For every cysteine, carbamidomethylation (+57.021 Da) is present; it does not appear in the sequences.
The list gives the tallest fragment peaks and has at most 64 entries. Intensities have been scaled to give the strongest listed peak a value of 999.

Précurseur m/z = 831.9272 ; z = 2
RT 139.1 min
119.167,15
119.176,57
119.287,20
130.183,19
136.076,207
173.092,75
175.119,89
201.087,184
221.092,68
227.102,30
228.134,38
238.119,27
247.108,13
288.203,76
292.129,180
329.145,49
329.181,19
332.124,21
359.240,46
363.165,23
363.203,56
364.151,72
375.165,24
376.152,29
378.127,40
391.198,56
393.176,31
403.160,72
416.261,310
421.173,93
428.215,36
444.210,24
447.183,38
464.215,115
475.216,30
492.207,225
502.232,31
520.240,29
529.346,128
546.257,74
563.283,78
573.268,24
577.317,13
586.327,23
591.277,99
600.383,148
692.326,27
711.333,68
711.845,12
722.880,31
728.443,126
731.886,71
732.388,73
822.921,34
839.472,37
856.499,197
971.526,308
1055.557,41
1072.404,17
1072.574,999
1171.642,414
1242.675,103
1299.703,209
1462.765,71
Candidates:
1. AEYGAVTDQQALGALR: 99%
Modified residues: none
Formula: C71H115N21O25
Calculated mass: 1661.8373 Da
Error: +1.5 ppm
Bond coverage: 14 of 15
Measured neutral mass: 1661.840 Da
Order not fixed by the main ion series: A1-E2
Ion assignments: 1072.574 [y10]; 1171.642 [y11]; 416.261 [y4]; 971.526 [y9]; 492.207 [b5]; 1299.703 [y13]; 136.076 [immonium Y]; 856.499 [y8]; 201.087 [b2]; 292.129 [int(YGA)]; 600.383 [y6]; 529.346 [y5]; 728.443 [y7]; 464.215 [a5]; 1242.675 [y12]; 591.277 [b6]; 421.173 [b4]; 175.119 [y1]; 563.283 [a6]; 288.203 [y2]; 173.092 [a2]; 732.388 [y14²⁺+i]; 364.151 [b3]; 403.160 [b4-H2O]; 731.886 [y14²⁺]; 1462.765 [y14]; 221.092 [int(YG)]; 391.198 [int(YGAV)]; 359.240 [y3]; 1055.557 [y10-NH3]; 228.134 [int(GAV)]; 839.472 [y8-NH3]; 822.921 [precursor-H2O²⁺]; 722.880 [y14-H2O²⁺]; 393.176 [a4]; 692.326 [b7]; 444.210 [int(VTDQ)]; 573.268 [b6-H2O]; 586.327 [y11²⁺]; 329.181 [int(GAVT)]; 577.317 [y11-H2O²⁺]

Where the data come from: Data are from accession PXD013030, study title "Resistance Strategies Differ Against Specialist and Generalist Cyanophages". The sample: organism: Synechococcus; treatment: cyanophage infection. Digestion protease: trypsin. Spectra were acquired by HCD fragmentation; the instrument was Q Exactive.